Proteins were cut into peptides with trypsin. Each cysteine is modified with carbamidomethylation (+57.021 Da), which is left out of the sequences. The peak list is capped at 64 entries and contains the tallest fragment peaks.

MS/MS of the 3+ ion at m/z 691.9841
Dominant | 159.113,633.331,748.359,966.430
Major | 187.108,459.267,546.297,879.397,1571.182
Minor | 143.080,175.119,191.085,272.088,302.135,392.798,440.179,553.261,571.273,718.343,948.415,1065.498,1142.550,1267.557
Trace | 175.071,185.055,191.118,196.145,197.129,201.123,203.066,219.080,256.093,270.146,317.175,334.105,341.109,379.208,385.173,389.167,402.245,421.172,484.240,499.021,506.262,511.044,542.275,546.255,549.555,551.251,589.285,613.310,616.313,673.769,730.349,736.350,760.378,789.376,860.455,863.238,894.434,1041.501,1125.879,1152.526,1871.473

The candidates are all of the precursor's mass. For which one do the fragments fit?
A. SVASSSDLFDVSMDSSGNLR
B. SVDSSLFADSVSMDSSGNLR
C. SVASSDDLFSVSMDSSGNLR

B fits best.

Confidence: very high
Annotation: 966.430 is y_9, 633.331 is y_6, 748.359 is y_7, 159.113 is a_2, 187.108 is b_2, 879.397 is y_8, 459.267 is y_4, 546.297 is y_5, 175.119 is y_1, 191.085 is internal SM-28, 948.415 is y_9-18, 571.273 is b_6-18, 1065.498 is y_10, 1267.557 is y_12, 302.135 is b_3, 718.343 is b_7-18, 203.066 is internal DS, 1152.526 is y_11, 730.349 is y_7-18, 219.080 is internal SM, 789.376 is b_8-18, 175.071 is internal SS, 389.167 is b_4, 402.245 is y_3, 736.350 is b_7, 334.105 is internal SMD, 185.055 is internal DS-18, 589.285 is b_6, 421.172 is internal FADS, 201.123 is internal SL